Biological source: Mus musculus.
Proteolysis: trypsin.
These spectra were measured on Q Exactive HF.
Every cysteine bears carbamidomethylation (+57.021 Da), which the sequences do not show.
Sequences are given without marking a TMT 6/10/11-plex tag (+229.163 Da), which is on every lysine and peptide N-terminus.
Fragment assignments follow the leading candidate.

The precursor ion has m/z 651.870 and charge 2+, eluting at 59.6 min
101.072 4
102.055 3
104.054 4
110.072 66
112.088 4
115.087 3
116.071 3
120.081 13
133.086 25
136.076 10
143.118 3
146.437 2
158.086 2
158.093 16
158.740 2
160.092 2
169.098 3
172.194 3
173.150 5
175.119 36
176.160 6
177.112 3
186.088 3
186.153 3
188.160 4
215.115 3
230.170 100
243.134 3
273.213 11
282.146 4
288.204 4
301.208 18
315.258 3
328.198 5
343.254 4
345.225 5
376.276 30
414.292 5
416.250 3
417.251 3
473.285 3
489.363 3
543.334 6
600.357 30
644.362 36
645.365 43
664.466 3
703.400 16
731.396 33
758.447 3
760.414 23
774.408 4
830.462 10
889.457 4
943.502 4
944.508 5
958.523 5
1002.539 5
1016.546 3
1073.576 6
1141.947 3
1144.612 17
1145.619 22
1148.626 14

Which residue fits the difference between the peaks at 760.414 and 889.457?
The gap is 129.043, which matches glutamate (E), residue mass 129.043.

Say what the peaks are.
imm. Q 101.072 | imm. E 102.055 | imm. M 104.054 | imm. R-NH3 112.088 | y_1-NH3 158.093 | y_1 175.119 | intact tag 230.170 | a_1 273.213 | y_2 288.204 | b_1 301.208 | y_3-NH3 328.198 | y_3 345.225 | b_2 414.292 | y_4 473.285 | b_3 543.334 | b_4 600.357 | a_5 703.400 | b_5 731.396 | y_7 760.414 | b_6 830.462 | y_8 889.457 | b_7 958.523 | y_9 1002.539

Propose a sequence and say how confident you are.
ALEGMVQGLR [fairly confident, 90%]

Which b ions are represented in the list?
b1, b2, b3, b4, b5, b6 and b7.

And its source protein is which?
Connector enhancer of kinase suppressor of Ras 1 (Cnksr1, A2A9K7), residues 556 to 565.

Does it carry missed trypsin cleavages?
No, none.

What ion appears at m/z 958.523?
Peak m/z 958.523 -> b_7: the first 7 residues (ALEGMVQ), charge 1+.